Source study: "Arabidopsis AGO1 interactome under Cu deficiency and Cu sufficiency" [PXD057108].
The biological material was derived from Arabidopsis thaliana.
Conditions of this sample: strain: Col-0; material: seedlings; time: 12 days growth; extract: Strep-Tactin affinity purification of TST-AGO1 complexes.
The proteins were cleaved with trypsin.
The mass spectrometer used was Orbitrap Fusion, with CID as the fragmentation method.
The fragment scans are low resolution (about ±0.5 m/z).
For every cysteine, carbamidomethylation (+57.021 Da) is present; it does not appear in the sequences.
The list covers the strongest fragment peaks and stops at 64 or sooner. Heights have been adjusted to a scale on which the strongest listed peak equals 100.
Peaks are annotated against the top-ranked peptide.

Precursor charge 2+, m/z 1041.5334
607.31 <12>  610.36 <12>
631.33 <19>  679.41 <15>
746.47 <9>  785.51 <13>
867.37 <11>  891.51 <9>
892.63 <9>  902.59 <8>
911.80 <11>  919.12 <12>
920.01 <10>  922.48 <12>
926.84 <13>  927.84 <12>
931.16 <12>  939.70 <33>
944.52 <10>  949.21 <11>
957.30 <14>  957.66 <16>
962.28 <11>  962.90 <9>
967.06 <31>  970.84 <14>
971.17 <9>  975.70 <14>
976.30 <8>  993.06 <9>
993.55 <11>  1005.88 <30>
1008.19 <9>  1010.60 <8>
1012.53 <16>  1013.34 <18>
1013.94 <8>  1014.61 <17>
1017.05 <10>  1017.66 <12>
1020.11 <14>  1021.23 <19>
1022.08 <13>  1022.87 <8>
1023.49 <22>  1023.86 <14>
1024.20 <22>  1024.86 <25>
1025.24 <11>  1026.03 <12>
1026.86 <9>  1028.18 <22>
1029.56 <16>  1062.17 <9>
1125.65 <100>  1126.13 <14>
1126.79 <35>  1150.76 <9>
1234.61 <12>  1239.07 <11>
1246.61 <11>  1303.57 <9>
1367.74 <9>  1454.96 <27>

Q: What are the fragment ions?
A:
1125.65	y10
631.33	y5
957.30	b10
919.12	y17^2
610.36	b7-H2O
1367.74	y12
746.47	y6

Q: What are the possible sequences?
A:
#1 ASSGPDLSEIPNPADFPVIR [secure, 99%]

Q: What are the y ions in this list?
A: y5, y6, y10, y12 and y17.

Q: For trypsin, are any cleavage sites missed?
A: The peptide contains none.